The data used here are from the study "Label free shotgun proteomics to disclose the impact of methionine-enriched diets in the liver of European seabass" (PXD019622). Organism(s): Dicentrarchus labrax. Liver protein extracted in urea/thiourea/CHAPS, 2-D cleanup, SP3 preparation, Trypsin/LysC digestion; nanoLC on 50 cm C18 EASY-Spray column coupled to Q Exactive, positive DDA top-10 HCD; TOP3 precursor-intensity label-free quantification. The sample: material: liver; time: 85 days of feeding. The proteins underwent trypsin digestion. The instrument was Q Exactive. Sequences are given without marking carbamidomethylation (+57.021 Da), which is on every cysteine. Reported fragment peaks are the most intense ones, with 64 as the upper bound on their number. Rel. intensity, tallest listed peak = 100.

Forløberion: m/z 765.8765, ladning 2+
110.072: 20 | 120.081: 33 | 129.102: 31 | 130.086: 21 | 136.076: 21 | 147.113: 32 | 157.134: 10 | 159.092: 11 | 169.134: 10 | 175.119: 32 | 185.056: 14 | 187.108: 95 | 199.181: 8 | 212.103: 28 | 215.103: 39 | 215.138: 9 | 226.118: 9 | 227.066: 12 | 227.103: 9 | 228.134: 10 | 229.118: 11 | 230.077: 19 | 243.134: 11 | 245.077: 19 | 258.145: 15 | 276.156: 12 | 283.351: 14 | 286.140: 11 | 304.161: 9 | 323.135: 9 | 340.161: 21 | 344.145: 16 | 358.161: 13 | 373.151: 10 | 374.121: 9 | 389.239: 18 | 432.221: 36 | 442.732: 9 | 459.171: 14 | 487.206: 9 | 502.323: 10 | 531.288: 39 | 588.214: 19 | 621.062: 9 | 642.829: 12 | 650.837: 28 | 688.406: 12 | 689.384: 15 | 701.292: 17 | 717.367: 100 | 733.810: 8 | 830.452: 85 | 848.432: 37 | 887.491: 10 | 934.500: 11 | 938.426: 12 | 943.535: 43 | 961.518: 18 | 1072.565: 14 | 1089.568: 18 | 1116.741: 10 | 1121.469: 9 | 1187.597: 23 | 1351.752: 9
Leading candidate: DVEDEILWVQER (prob. 99%)
PTMs: none
Calculated monoisotopic mass: 1529.7362 Da
Precursor mass error: +1.5 ppm
Matched intensity: 52%
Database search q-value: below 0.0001
Observed mass: 1529.738 Da
Residues the ladder does not order: D1-V2
Ions assigned:
159.092 imm W
175.119 y1
187.108 a2
215.103 b2
215.138 EI-CO internal
227.066 ED-H2O internal
228.134 VQ internal
229.118 VE internal
243.134 EI internal
245.077 ED internal
304.161 y2
344.145 b3
358.161 DEI internal
374.121 EDE internal
432.221 y3
459.171 b4
487.206 EDEI internal
531.288 y4
588.214 b5
701.292 b6
717.367 y5
830.452 y6
943.535 y7
1187.597 y9